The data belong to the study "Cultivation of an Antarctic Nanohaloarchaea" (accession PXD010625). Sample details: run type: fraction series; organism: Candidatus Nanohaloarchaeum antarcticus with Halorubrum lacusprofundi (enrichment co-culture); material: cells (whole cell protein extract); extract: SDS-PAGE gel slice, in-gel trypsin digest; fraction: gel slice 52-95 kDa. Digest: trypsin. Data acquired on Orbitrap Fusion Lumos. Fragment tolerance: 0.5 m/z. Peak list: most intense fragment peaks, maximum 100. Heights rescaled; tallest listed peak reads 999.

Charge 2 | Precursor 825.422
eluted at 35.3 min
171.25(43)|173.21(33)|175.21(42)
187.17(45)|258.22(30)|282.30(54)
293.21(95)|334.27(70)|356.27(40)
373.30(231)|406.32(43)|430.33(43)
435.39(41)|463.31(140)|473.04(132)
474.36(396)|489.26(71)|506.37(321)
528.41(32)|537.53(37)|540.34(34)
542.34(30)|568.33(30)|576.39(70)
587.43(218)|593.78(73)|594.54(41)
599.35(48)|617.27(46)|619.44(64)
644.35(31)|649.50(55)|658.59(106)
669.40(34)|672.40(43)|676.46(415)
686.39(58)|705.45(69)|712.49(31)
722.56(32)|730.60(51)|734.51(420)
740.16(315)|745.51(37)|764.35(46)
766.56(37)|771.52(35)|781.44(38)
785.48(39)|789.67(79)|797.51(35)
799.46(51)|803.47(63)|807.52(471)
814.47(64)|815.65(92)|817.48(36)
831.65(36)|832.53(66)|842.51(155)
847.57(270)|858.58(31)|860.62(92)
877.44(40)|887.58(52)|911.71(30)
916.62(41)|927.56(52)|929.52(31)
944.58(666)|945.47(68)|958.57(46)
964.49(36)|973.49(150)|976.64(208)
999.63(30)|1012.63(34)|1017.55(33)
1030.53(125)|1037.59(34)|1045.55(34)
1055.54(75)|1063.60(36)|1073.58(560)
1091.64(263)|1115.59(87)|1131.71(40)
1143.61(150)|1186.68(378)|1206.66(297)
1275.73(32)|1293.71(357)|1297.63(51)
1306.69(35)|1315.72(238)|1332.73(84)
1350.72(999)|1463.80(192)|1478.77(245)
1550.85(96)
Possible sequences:
1. VSLGSDDELFITPTR | 99%
Formula: C72H116N18O26; Share of listed intensity explained: 38%; Bonds covered: 13 of 14; Precursor neutral mass: 1648.829 Da
Interpreted peaks: 1350.72: y12 | 734.51: y6 | 474.36: y4 | 1293.71: y11 | 1206.66: y10 | 847.57: y7 | 1091.64: y9 | 373.30: y3 | 587.43: y5 | 976.64: y8 | 1463.80: y13 | 1550.85: y14 | 1332.73: y12-H2O | 803.47: b8 | 282.30: b3-H2O | 958.57: y8-H2O | 187.17: b2 | 175.21: y1 | 916.62: b9 | 356.27: y3-NH3 | 785.48: b8-H2O | 1063.60: b10 | 1045.55: b10-H2O | 1275.73: y11-H2O | 258.22: y2-H2O